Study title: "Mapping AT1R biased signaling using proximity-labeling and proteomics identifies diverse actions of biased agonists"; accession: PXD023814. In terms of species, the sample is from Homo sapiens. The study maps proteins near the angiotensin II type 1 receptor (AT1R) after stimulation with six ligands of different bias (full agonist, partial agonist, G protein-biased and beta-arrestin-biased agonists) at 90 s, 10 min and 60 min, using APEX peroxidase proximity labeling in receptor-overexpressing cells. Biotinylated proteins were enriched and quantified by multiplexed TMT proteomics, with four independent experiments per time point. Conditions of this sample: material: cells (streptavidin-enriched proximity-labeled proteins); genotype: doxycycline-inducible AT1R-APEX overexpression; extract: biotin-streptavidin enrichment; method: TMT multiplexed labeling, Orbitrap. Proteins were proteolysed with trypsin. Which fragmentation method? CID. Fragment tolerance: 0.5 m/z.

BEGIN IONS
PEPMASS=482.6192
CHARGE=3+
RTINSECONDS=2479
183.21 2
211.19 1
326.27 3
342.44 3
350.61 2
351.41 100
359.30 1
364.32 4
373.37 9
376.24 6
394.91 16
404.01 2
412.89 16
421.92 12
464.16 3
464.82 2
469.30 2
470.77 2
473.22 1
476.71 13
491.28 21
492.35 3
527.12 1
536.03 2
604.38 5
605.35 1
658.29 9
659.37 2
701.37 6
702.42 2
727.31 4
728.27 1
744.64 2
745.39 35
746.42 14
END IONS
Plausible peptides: {"(+229.16)-MPSLSPIDK(+229.16)": "99%"}
Mods: a TMT 6/10/11-plex tag on the N-terminus and a TMT 6/10/11-plex tag on K9
Chemical formula: C59[13C]8H114N12[15N]2O18S
Theoretical neutral mass: 1444.8365 Da
Mass error: -0.5 ppm
Protein: Unconventional myosin-Ib (MYO1B, O43795)
Position in protein: 889-897
Annotated peaks: 351.41 (y4 2+); 364.32 (b5-H2O 2+); 373.37 (b5 2+); 376.24 (y1); 394.91 (y5 2+); 412.89 (b6-H2O 2+); 421.92 (b6 2+); 476.71 (p-H2O 3+); 491.28 (y2); 492.35 (y2 isotope); 536.03 (b8 2+); 604.38 (y3); 605.35 (y3 isotope); 658.29 (b4); 659.37 (b4 isotope); 701.37 (y4); 702.42 (y4 isotope); 727.31 (b5-H2O); 728.27 (b5-H2O isotope); 745.39 (b5); 746.42 (b5 isotope)